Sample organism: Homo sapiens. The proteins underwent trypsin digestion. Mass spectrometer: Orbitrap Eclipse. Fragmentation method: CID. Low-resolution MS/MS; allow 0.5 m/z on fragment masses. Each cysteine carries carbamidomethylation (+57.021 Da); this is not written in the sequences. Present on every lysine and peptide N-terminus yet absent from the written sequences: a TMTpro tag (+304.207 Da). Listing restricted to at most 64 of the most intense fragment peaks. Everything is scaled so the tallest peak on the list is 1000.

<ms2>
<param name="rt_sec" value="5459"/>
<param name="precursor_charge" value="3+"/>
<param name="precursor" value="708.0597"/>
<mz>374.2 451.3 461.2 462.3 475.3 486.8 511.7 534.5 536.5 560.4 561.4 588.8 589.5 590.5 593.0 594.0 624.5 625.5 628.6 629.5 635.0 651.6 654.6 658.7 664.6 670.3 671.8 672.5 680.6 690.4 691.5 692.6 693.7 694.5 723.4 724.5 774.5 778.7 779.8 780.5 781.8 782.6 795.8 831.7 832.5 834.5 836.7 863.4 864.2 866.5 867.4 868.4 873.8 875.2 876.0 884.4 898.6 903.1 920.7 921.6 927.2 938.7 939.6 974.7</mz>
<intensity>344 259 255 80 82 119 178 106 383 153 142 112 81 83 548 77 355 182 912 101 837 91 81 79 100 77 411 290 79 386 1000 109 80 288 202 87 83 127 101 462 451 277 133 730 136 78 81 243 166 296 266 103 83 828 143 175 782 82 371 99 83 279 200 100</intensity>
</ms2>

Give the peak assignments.
374.2: y4; 461.2: y5 +S; 560.4: y6 +V; 723.4: y7 +Y; 780.5: y8 +G; 475.3: b2 +AV; 628.6: b9^2+; 671.8: b10^2+ +S; 781.8: b12^2+ +GY; 831.7: b13^2+ +V; 875.2: b14^2+ +S; 974.7: b17^2+ +GAA; 691.5: b11-18^2+; 462.3: y5 isotope; 724.5: y7 isotope

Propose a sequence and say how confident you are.
AVPVWDVLASGYVSGAAR (prob. 99%)

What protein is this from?
Epiplakin (EPPK1, P58107), residues 4670 to 4687.